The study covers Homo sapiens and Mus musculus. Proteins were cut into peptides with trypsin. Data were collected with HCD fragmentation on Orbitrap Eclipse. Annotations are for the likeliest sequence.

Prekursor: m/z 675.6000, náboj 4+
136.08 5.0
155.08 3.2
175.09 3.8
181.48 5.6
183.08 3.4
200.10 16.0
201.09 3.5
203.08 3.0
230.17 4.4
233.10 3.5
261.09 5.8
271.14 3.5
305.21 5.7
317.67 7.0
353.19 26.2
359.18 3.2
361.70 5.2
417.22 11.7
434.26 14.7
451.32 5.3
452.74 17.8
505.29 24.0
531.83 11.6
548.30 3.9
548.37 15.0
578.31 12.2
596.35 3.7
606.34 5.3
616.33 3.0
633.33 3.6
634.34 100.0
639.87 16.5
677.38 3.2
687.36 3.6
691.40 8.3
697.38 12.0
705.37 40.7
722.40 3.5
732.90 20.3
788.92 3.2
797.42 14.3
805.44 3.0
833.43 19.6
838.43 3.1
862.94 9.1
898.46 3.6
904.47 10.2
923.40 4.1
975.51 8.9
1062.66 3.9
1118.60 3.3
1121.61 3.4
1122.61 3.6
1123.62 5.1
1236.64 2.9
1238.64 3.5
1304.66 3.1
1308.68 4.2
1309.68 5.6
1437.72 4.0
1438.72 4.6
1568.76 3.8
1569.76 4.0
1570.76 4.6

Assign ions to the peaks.
451.32: y(1) +K(+304.21) | 548.37: y(2) +P | 1062.66: y(7) | 531.83: y(7)²⁺ | 596.35: y(8)²⁺ +E | 639.87: y(9)²⁺ +S | 697.38: y(10)²⁺ +N(+0.98) | 732.90: y(11)²⁺ +A | 797.42: y(12)²⁺ +E | 862.94: y(13)²⁺ +M | 898.46: y(14)²⁺ +A | 434.26: b(1) +(+304.21)-E | 505.29: b(2) +A | 634.34: b(3) +E | 705.37: b(4) +A | 833.43: b(5) +Q | 904.47: b(6) +A | 975.51: b(7) +A | 616.33: b(3)-H2O | 687.36: b(4)-H2O | 606.34: a(3) | 677.38: a(4) | 805.44: a(5) | 175.09: int. AM-CO | 183.08: int. AE-H2O | 200.10: int. AQ | 201.09: int. AE | 203.08: int. AM | 233.10: int. ME-CO | 261.09: int. ME | 271.14: int. AQA | 305.21: cleaved tag

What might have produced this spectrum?
(+304.21)-EAEAQAAMEAN(+0.98)SEGSLTRPK(+304.21) (confidence 99%)

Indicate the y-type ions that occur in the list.
y1, y2, y7, y8, y9, y10, y11, y12, y13 and y14.

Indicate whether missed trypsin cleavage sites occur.
No missed cleavages.

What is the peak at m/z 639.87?
For m/z 639.87, the assignment is y(9)²⁺: the last 9 residues (SEGSLTRPK), charge 2+.